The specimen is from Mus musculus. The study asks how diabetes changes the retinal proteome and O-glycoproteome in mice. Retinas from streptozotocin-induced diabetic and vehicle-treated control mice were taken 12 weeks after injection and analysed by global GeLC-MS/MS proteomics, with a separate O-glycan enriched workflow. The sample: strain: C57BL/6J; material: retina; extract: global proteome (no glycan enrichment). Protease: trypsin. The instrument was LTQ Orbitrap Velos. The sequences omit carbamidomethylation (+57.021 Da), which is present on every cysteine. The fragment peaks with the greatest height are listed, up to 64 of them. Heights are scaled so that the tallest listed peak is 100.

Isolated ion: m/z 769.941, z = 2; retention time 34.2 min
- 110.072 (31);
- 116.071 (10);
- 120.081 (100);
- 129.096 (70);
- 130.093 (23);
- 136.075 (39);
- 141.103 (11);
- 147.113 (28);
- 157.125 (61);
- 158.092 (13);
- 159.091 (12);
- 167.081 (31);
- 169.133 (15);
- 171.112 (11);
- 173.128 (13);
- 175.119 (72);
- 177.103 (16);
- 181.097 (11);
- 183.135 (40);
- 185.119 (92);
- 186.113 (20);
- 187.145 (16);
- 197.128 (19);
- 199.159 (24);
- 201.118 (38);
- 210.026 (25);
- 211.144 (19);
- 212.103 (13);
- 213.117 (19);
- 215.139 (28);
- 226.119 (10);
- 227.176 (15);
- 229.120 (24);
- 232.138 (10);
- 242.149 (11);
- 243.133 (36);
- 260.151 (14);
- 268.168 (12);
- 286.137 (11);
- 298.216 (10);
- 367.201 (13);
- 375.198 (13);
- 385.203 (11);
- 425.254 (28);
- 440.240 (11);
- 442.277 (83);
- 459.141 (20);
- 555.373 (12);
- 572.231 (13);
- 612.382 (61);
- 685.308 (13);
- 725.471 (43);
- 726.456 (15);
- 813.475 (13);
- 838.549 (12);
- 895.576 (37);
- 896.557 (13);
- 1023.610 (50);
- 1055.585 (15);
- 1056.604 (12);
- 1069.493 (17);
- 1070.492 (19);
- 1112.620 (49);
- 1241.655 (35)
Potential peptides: {"ALLEGCGLLGLPLGR": "99%"}
Calculated mass: 1537.8650 Da; Intensity explained: 28%; Protein: IQ motif and SEC7 domain-containing protein 3 (Iqsec3, Q3TES0); Taxon: Mus musculus; Neutral mass: 1537.867 Da; Order not fixed by the main ion series: A1-L3, G10-L11, P12-L13
Peak assignments:
158.092 y(1)-NH3
175.119 y(1)
232.138 y(2)
298.216 b(3)
425.254 y(4)-NH3
442.277 y(4)
612.382 y(6)
725.471 y(7)
838.549 y(8)
895.576 y(9)
1055.585 y(10)
1112.620 y(11)
1241.655 y(12)